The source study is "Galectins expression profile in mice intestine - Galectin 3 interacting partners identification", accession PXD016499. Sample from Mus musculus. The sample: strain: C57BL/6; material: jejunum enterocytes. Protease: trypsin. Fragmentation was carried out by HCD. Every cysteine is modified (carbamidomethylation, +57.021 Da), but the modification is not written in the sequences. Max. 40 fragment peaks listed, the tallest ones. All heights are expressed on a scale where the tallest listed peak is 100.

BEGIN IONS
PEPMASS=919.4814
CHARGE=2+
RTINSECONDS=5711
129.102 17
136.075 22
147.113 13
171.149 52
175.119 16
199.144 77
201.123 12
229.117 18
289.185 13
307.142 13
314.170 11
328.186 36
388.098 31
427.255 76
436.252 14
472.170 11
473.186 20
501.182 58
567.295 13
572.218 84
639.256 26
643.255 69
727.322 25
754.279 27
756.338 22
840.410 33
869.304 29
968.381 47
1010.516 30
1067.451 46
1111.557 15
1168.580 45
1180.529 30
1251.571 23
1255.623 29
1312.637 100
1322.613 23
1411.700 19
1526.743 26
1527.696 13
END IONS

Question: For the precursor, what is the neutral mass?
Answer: 1836.948 Da [(m/z − 1.00728) × 2].

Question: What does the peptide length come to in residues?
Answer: 18 residues long.

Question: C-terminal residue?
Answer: Lysine, i.e. K.

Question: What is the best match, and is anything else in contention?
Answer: VVLDVGSGTGILCMFAAK
Match probability: 99%

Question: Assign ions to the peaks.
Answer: 147.113: y1, 289.185: y3, 436.252: y4, 567.295: y5, 727.322: y6, 840.410: y7, 1010.516: y9, 1111.557: y10, 1168.580: y11, 1255.623: y12, 1312.637: y13, 1411.700: y14, 1526.743: y15, 199.144: b2, 427.255: b4, 129.102: y1-H2O, 201.123: y2-NH3, 171.149: a2, 229.117: internal LD, 328.186: internal VLD

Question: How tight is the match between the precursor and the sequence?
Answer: Calculated m/z: 919.4812; error: +0.3 ppm.

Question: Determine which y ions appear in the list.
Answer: y1, y3, y4, y5, y6, y7, y9, y10, y11, y12, y13, y14 and y15.

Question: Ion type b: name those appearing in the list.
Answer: b2 and b4.

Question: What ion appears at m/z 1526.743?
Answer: Assignment for m/z 1526.743: y15, i.e. the last 15 residues (DVGSGTGILCMFAAK), charge 1+.